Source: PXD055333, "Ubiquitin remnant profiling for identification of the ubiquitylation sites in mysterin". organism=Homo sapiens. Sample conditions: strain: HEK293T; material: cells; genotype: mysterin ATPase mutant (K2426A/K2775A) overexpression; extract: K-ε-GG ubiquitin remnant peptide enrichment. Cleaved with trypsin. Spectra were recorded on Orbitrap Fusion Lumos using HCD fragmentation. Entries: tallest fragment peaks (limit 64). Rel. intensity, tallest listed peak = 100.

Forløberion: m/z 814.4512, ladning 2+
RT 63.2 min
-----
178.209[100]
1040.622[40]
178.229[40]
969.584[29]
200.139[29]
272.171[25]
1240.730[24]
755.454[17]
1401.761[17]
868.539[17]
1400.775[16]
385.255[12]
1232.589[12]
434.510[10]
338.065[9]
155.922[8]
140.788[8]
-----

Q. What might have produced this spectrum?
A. {"NIC[+57.0215]SLATIQK[+114.0429]IPR": 0.99}

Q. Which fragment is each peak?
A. 272.171: y2, 385.255: y3, 755.454: y5, 868.539: y6, 969.584: y7, 1040.622: y8, 1240.730: y10, 1400.775: y11, 200.139: a2